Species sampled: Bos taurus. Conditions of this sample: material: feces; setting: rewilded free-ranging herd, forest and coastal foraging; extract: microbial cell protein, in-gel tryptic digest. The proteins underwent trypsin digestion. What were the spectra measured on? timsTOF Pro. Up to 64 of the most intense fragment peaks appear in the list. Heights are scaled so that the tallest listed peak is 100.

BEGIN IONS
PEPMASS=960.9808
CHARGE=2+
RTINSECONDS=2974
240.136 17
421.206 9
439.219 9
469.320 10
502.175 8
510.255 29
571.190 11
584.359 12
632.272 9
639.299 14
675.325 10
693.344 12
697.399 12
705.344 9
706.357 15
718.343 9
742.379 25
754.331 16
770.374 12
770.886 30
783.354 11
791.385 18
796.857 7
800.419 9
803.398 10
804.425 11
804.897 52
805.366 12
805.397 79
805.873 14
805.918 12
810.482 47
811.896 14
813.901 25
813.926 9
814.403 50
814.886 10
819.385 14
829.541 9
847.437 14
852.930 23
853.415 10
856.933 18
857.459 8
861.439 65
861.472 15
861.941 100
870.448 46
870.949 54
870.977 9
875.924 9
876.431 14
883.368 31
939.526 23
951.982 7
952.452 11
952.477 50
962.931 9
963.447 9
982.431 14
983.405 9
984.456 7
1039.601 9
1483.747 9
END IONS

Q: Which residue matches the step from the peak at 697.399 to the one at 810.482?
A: The difference is 113.083, which corresponds to leucine or isoleucine (L/I), residue mass 113.084.

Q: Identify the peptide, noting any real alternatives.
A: {"VALGKNNLEVEDEAGSLY": "confident, 99%"}

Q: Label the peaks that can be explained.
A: 439.219 y4+ | 510.255 y5+ | 639.299 y6+ | 754.331 y7+ | 883.368 y8+ | 982.431 y9+ | 819.385 y15++ | 875.924 y16++ | 697.399 b7+ | 810.482 b8+ | 939.526 b9+ | 706.357 b13++ | 813.901 b16++ | 870.448 b17++ | 421.206 y4-H2O+ | 804.897 b16-H2O++ | 861.439 b17-H2O++ | 951.982 precursor-H2O++ | 805.397 b16-H2O++ 13C | 861.941 b17-H2O++ 13C | 870.949 b17++ 13C | 876.431 y16++ 13C

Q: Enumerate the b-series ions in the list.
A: b7, b8, b9, b13, b16 and b17.